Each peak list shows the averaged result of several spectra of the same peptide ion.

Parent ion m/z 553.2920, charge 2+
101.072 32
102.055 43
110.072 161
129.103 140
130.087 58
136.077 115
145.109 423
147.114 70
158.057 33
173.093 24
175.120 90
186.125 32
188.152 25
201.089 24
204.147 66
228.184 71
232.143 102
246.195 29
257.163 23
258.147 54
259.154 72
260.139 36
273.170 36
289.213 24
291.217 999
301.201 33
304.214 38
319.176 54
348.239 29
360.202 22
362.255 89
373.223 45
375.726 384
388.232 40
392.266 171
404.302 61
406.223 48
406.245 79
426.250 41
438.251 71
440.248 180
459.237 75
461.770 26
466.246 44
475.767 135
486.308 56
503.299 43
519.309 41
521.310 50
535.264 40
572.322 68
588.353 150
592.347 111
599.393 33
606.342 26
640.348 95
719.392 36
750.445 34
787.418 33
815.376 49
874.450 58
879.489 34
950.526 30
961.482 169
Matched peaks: y1+ +K[iTRAQ4plex] (291.22); y2+ +D (406.25); y4+ +SF (640.35); y5+ +F (787.42); y6+ +S (874.45); b1+ +[iTRAQ4plex]-S (232.14); b2+ +S (319.18); b3+ +F (466.25); b6+ +SFD (815.38); y2-H2O+ (388.23); b4-H2O+ (535.26); a1+ (204.15); a3+ (438.25); intact tag (145.11)
Match: [iTRAQ4plex]-SSFSFDK[iTRAQ4plex] (prob. 0.99)
Modifications: an iTRAQ 4-plex tag on the N-terminus and an iTRAQ 4-plex tag on K7; Elemental formula: C45[13C]6H76N10[15N]2O15; Monoisotopic mass: 1104.5695 Da; Intensity explained: 38%; Backbone bonds with an ion: 5 of 6

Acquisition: Sampled organism(s): Plasmodium falciparum. Peptides were fragmented with HCD.